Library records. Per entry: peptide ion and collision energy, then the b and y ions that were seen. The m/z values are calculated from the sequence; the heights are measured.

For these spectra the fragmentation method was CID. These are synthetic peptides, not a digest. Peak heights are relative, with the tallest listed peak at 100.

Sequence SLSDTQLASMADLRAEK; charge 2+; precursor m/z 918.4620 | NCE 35
347.193;5 = y(3)
403.182;3 = b(4)
503.294;16 = y(4)
504.230;12 = b(5)
546.279;3 = y(10) 2+
602.821;8 = y(11) 2+
616.378;100 = y(5)
632.289;9 = b(6)
666.851;3 = y(12) 2+
717.375;75 = y(13) 2+
731.405;28 = y(6)
745.373;15 = b(7)
774.888;7 = y(14) 2+
780.888;7 = b(15) 2+
802.442;36 = y(7)
816.410;10 = b(8)
818.404;59 = y(15) 2+
845.409;6 = b(16) 2+
874.946;10 = y(16) 2+
903.442;8 = b(9)
933.482;23 = y(8)
1020.514;85 = y(9)
1034.482;5 = b(10)
1091.551;84 = y(10)
1105.519;5 = b(11)
1204.635;54 = y(11)
1220.546;21 = b(12)
1332.694;11 = y(12)
1333.630;13 = b(13)
1433.742;5 = y(13)
1489.732;11 = b(14)
1548.769;2 = y(14)
1560.769;4 = b(15)
1635.801;2 = y(15)
1689.811;8 = b(16)

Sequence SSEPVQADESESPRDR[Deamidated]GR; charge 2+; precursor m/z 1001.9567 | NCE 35
389.226;15 = y(3)
500.235;4 = b(5)
504.252;2 = y(4)
595.281;16 = y(10) 2+
628.294;3 = b(6)
652.795;2 = y(11) 2+
688.313;2 = y(12) 2+
699.331;4 = b(7)
752.343;3 = y(13) 2+
757.406;4 = y(6)
801.877;2 = y(14) 2+
814.358;32 = b(8)
844.438;16 = y(7)
850.403;55 = y(15) 2+
914.901;8 = b(17) 2+
943.400;11 = b(9)
958.441;6 = y(17) 2+
973.481;4 = y(8)
1030.432;2 = b(10)
1060.513;7 = y(9)
1159.475;9 = b(11)
1189.556;32 = y(10)
1246.507;3 = b(12)
1499.661;8 = b(14)
1614.688;100 = b(15)
1771.773;1 = b(16)
1828.842;2 = y(16)

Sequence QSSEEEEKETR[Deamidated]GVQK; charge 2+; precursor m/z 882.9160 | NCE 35
275.171;5 = y(2)
374.240;1 = y(3)
431.261;100 = y(4)
432.173;16 = b(4)
473.769;2 = y(8) 2+
538.723;1 = b(9) 2+
561.215;3 = b(5)
588.346;4 = y(5)
667.333;4 = y(11) 2+
689.394;11 = y(6)
690.258;1 = b(6)
775.371;7 = y(13) 2+
809.863;3 = b(14) 2+
818.437;13 = y(7)
819.300;6 = b(7)
946.532;15 = y(8)
947.395;5 = b(8)
1075.574;4 = y(9)
1076.438;8 = b(9)
1177.485;3 = b(10)
1204.617;5 = y(10)
1333.659;2 = y(11)
1334.571;2 = b(11)
1391.592;1 = b(12)
1490.661;4 = b(13)
1549.734;1 = y(13)
1618.719;2 = b(14)

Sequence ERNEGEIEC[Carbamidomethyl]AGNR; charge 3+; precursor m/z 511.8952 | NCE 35
175.119;6 = y(1)
209.114;1 = y(4) 2+
286.151;1 = b(2)
289.162;39 = y(2)
346.183;81 = y(3)
353.650;48 = y(6) 2+
358.154;13 = b(6) 2+
400.194;24 = b(3)
410.193;50 = y(7) 2+
414.696;68 = b(7) 2+
417.220;66 = y(4)
479.217;74 = b(8) 2+
503.225;54 = y(9) 2+
529.237;6 = b(4)
559.233;65 = b(9) 2+
567.746;7 = y(10) 2+
577.251;100 = y(5)
586.258;22 = b(5)
594.751;51 = b(10) 2+
623.262;16 = b(11) 2+
624.767;5 = y(11) 2+
680.283;8 = b(12) 2+
702.818;6 = y(12) 2+
706.294;71 = y(6)
715.301;64 = b(6)
819.378;9 = y(7)
828.385;40 = b(7)
957.427;11 = b(8)

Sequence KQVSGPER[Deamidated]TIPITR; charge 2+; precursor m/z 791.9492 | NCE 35
257.161;2 = b(2)
276.167;4 = y(2)
356.229;11 = b(3)
389.251;4 = y(3)
443.261;8 = b(4)
486.303;100 = y(4)
500.283;11 = b(5)
549.301;2 = b(10) 2+
570.822;1 = y(10) 2+
597.336;1 = b(6)
597.828;2 = b(11) 2+
599.388;15 = y(5)
614.338;3 = y(11) 2+
663.872;4 = y(12) 2+
700.435;49 = y(6)
726.378;16 = b(7)
727.902;27 = y(13) 2+
857.520;18 = y(7)
883.463;4 = b(8)
984.511;5 = b(9)
1083.616;17 = y(9)
1097.595;51 = b(10)
1140.637;28 = y(10)
1227.669;38 = y(11)
1307.732;2 = b(12)
1326.738;26 = y(12)
1408.779;3 = b(13)
1454.796;5 = y(13)

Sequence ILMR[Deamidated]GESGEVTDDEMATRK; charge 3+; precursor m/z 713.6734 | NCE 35
227.175;4 = b(2)
358.216;3 = b(3)
515.301;2 = b(4)
583.280;1 = y(10) 2+
647.801;1 = y(11) 2+
676.312;15 = y(12) 2+
701.365;1 = b(6)
702.819;4 = b(13) 2+
719.828;3 = y(13) 2+
735.382;1 = y(6)
784.349;7 = y(14) 2+
812.860;100 = y(15) 2+
850.409;1 = y(7)
891.402;23 = y(16) 2+
956.922;49 = y(17) 2+
965.436;1 = y(8)
996.954;1 = b(18) 2+
1013.464;3 = y(18) 2+